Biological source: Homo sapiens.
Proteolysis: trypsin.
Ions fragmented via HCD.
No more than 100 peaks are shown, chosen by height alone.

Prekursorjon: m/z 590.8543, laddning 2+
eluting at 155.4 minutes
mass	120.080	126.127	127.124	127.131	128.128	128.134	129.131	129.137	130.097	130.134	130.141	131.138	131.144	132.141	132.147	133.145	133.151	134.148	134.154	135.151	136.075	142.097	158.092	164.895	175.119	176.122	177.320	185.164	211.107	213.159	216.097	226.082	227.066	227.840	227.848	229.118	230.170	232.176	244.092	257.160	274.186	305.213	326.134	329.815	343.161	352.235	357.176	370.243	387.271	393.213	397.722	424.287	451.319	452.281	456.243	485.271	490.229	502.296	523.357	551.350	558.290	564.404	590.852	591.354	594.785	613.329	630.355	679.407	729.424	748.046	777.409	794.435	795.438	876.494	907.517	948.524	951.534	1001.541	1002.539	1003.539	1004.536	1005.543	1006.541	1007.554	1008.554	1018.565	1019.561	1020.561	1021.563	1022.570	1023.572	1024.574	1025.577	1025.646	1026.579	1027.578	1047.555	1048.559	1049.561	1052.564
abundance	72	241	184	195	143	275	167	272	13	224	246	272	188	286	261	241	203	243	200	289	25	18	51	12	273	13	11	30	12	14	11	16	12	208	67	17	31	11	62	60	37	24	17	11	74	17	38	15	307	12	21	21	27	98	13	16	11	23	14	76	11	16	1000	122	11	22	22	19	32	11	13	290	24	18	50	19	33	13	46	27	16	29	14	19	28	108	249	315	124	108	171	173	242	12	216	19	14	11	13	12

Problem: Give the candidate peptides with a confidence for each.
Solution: [TMTpro]-FVQDLVR (confidence 0.99)

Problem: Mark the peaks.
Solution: 175.119 -> y1 | 274.186 -> y2 | 387.271 -> y3 | 502.296 -> y4 | 630.355 -> y5 | 729.424 -> y6 | 452.281 -> b1 | 551.350 -> b2 | 679.407 -> b3 | 794.435 -> b4 | 907.517 -> b5 | 158.092 -> y1-NH3 | 257.160 -> y2-NH3 | 370.243 -> y3-NH3 | 485.271 -> y4-NH3 | 613.329 -> y5-NH3 | 777.409 -> b4-NH3 | 424.287 -> a1 | 523.357 -> a2 | 590.852 -> parent 2+ | 343.161 -> int VQD | 357.176 -> int QDL | 456.243 -> int VQDL | 120.080 -> imm F | 305.213 -> whole tag | 126.127 -> tag reporter | 127.124 -> tag reporter | 127.131 -> tag reporter | 128.128 -> tag reporter | 128.134 -> tag reporter | 129.131 -> tag reporter | 129.137 -> tag reporter | 130.134 -> tag reporter | 130.141 -> tag reporter | 131.138 -> tag reporter | 131.144 -> tag reporter | 132.141 -> tag reporter | 132.147 -> tag reporter | 133.145 -> tag reporter | 133.151 -> tag reporter | 134.148 -> tag reporter | 134.154 -> tag reporter | 135.151 -> tag reporter | 176.122 -> y1 M+1 | 591.354 -> parent 2+ M+1 | 795.438 -> b4 M+1

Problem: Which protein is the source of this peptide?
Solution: Death-associated protein kinase 3 (DAPK3, O43293), residues 433 to 439.

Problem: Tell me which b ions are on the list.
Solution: b1, b2, b3, b4 and b5.

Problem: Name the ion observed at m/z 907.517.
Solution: The signal at m/z 907.517 is annotated b5: the first 5 residues (FVQDL), charge 1+.